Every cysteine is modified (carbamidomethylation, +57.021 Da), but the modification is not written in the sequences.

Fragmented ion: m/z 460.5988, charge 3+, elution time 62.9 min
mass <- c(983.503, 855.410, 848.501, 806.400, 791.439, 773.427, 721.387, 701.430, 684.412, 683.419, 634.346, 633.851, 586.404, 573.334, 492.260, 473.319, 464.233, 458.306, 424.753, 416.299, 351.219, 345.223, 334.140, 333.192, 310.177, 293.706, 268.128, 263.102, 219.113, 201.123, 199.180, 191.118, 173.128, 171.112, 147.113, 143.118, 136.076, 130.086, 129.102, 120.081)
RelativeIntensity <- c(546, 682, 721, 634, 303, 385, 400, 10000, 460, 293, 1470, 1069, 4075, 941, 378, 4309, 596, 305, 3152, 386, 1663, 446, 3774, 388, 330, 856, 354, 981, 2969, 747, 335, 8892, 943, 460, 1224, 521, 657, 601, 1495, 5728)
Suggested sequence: LGLIKDTTDLYK
Posterior probability: 90%
PTMs: none
Precursor error: +2.7 ppm
Backbone bonds with an ion: 6 of 11
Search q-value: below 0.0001
Protein's organism: Bacteroides intestinalis
Measured neutral mass: 1378.775 Da
Residues the ladder does not order: D6-L10
Peak labels: 147.113 (y1); 310.177 (y2); 855.410 (y7); 983.503 (y8); 492.260 (y8²⁺); 633.851 (y11²⁺); 171.112 (b2); 129.102 (y1-H2O); 130.086 (y1-NH3); 143.118 (a2); 136.076 (immonium Y)

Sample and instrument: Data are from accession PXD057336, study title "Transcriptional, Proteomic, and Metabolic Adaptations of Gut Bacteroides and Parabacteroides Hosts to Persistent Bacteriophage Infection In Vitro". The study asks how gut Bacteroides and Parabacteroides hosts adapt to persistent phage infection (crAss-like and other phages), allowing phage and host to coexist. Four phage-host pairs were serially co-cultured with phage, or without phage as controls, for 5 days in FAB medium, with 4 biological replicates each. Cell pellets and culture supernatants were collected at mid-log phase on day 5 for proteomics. The digestion used trypsin. Fragmentation by HCD; spectra measured on Orbitrap Exploris 480.